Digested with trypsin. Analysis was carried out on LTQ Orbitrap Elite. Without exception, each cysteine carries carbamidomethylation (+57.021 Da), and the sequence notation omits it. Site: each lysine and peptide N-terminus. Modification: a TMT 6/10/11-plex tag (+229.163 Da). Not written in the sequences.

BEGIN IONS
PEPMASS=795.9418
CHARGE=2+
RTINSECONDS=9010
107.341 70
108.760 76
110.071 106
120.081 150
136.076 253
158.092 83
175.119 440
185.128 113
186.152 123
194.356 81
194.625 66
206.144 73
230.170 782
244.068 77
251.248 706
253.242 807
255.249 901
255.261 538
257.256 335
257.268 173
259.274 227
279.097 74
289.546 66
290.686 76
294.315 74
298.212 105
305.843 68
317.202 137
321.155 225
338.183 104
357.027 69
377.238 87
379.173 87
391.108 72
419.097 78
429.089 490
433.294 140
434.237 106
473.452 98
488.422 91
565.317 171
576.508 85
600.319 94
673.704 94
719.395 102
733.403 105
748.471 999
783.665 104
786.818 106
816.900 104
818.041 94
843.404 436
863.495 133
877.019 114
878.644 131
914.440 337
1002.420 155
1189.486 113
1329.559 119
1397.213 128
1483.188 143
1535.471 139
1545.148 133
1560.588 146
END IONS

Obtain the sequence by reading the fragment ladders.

The precursor at m/z 795.9418 with charge 2+ has a neutral mass of 1589.869 Da.

In the y series, reading runs from the C-terminus and begins at water plus a proton (19.018):
y1 175.119: +156.101 = R
y2 338.183: +163.064 = Y
y? 748.471: +410.288 = an open gap
y? 863.495: +115.024 = D
From the final y ion to the full peptide (MH+): 727.38 = an open gap

Stepping through the b ions from the N-terminus, beginning from a proton (1.007):
b1 317.202: +316.195 = S with the terminal +229.16
b3 565.317: +248.115 = a gap (could be F + T, in either order)
b5 843.404: +278.087 = a gap (could be D + Y, or M + M(+15.99), in either order)
b6 914.440: +71.036 = A

From b 565.317, y 863.495 and the neutral mass: 163.07 = Y
From b 914.440, y 338.183 and the neutral mass: 339.26 = an open gap

Partial sequence: S<gap 248.115>YDA<gap 339.26>YR.

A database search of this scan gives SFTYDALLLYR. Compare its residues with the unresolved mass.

248.115: FT, 248.116 by calculation
339.26: LLL, 339.252 by calculation
Its calculated mass is 1589.866 Da, and the precursor gives 1589.869.

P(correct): 99%
Fragment assignments: 120.081 [immonium F]; 136.076 [immonium Y]; 158.092 [y1-NH3]; 175.119 [y1]; 230.170 [whole tag]; 298.212 [ALL internal]; 317.202 [b1]; 321.155 [y2-NH3]; 338.183 [y2]; 434.237 [y3-NH3]; 565.317 [b3]; 748.471 [y6]; 843.404 [b5]; 863.495 [y7]; 914.440 [b6]